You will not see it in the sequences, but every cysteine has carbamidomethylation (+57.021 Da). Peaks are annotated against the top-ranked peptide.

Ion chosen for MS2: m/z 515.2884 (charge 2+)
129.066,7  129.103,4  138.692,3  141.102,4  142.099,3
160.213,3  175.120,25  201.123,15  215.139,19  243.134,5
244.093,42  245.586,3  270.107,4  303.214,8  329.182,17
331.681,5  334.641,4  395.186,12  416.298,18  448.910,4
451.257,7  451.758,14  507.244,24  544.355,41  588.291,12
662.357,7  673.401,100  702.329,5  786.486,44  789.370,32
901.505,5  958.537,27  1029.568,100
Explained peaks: b2 = 129.066; y1 = 175.120; int IE-28 = 215.139; int IE = 243.134; b3 = 244.093; y2 = 303.214; y3 = 416.298; y7(2+) = 451.257; y4 = 544.355; y5 = 673.401; y6 = 786.486; y7 = 901.505; y8 = 958.537; precursor = 1029.568
Top hit: AGDIEQLKR (very strong)
Mods: none
Calculated monoisotopic mass: 1028.5615 Da
Backbone bonds with an ion: 8 of 8
Measured neutral mass: 1028.562 Da

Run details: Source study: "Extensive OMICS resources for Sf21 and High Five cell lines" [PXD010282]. The study's record names Spodoptera frugiperda and Trichoplusia ni. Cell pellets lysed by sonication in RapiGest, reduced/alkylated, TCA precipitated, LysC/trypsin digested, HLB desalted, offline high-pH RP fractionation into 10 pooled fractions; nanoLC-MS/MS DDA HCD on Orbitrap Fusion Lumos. Conditions of this sample: strain: High Five; material: cells; extract: tryptic peptides, high pH reversed-phase prefractionated; method: MaxQuant Andromeda peak list, HCD FTMS. Digestion of the proteins employed trypsin. Fragment m/z values are singly charged equivalents where a charge could be assigned, and as recorded otherwise.